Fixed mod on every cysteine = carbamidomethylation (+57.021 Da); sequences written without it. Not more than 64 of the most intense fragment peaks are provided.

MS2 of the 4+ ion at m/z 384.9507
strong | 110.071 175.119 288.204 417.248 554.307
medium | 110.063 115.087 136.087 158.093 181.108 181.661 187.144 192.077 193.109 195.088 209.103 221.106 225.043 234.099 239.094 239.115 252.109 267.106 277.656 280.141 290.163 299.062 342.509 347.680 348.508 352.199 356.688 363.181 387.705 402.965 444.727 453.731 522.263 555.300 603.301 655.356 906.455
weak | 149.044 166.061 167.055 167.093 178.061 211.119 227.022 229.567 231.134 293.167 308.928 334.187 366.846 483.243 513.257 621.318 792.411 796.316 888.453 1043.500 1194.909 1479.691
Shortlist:
* AAHTIHGGHTHELR	fairly high
Elemental formula: C65H101N25O19
Mass error: +2.0 ppm
Bond coverage: 9 of 13
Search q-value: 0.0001
Protein match: Conserved protein (Rv2619c, O06194)
Position in protein: 25-38
Taxon: Mycobacterium tuberculosis
Observed mass: 1535.774 Da
Assigned peaks: 175.12 is y1 | 288.20 is y2 | 417.25 is y3 | 554.31 is y4 | 277.66 is y4 2+ | 655.36 is y5 | 792.41 is y6 | 906.46 is y8 | 453.73 is y8 2+ | 1043.50 is y9 | 522.26 is y9 2+ | 348.51 is y9 3+ | 280.14 is b3 | 211.12 is b6 3+ | 158.09 is y1-NH3 | 387.71 is y6-H2O 2+ | 888.45 is y8-H2O | 444.73 is y8-H2O 2+ | 513.26 is y9-H2O 2+ | 363.18 is b4-H2O | 483.24 is b10-H2O 2+ | 115.09 is a2 | 167.09 is internal-HG-CO | 181.11 is internal-AH-CO | 195.09 is internal-HG | 209.10 is internal-AH | 221.11 is internal-HT-H2O | 239.12 is internal-HT | 252.11 is internal-HGG | 334.19 is internal-HTI-H2O | 352.20 is internal-HTI | 110.07 is immonium H

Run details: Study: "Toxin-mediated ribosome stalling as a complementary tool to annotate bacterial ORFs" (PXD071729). The sample was obtained from Mycobacterium tuberculosis H37Rv. Protease for the digest: trypsin. The mass spectrometer was Orbitrap Eclipse.